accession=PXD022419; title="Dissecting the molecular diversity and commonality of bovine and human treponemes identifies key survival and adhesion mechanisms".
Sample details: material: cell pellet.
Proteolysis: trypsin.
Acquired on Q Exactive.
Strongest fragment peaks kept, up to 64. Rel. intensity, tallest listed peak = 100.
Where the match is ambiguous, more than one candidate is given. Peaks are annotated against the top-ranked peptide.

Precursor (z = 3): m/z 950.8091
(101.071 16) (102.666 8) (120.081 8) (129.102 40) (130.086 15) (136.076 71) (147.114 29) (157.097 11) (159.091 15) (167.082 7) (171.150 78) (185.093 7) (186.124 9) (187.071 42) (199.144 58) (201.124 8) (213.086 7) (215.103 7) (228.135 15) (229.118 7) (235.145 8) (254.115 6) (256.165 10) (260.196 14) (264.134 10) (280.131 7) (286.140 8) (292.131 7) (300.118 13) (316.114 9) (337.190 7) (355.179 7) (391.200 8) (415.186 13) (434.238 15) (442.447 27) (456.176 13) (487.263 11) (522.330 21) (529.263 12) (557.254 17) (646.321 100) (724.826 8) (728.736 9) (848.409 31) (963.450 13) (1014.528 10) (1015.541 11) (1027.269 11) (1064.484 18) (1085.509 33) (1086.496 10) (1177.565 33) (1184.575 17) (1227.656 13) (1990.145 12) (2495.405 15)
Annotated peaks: y1 = 147.11, y3 = 434.24, y5 = 646.32, y7 = 848.41, y8 = 963.45, y9 = 1064.48, y10 = 1177.57, b5 = 529.26, b11 = 1085.51, b12 = 1184.58, y1-18 = 129.10, y1-17 = 130.09, internal GID = 286.14, internal PSSGID = 557.25, immonium Q = 101.07, immonium Y = 136.08, immonium W = 159.09
Top hit: VKDDAPSSGIDVVQYVLTDTTPDWTK (0.90)
Modified residues: none | Precursor mass error: +2.9 ppm | Share of listed intensity explained: 46% | Measured neutral mass: 2849.405 Da | Order taken from the database: V1-A5, P6-D11, V13-V16, P22-D23, W24-T25